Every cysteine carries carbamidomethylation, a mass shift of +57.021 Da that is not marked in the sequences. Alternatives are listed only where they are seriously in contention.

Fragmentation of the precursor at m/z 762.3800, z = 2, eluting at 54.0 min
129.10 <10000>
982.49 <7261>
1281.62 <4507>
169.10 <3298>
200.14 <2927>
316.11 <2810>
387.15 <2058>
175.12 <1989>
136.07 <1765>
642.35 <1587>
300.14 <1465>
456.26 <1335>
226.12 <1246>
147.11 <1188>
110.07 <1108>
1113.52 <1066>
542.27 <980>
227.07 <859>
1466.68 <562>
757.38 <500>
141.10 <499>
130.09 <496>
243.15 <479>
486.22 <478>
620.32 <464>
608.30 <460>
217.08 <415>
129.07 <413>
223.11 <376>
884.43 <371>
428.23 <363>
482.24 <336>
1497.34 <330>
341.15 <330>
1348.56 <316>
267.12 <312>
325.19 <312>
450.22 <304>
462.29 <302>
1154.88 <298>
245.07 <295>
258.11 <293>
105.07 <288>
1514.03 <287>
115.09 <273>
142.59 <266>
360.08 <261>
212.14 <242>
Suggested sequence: [Carbamyl]-AKPAMPQDSVPSPR
How sure: 0.90
Alternatives: none
Modifications: carbamylation on the N-terminus
Monoisotopic mass: 1522.7562 Da
Error: -7.1 ppm
Matched intensity: 38%
Bonds covered: 7 of 13
From protein: ATP-citrate synthase (ACLY, P53396)
Protein positions: 470-483
Taxon: Homo sapiens
Measured neutral mass: 1522.745 Da
Order taken from the database: A1-K2, P3-A4, P6-Q7, S9-V10, P11-P13
Fragment annotation: 982.49 y9, 1281.62 y12, 175.12 y1, 642.35 y6, 300.14 internal-PAM, 456.26 y4, 226.12 b2-NH3, 1113.52 y10, 542.27 b5, 757.38 y7, 243.15 b2

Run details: Organism of origin: Homo sapiens. Experimental condition: material: cultured cells; fraction: HILIC fraction 13. Peptides were generated by digestion with trypsin. Fragmented using HCD.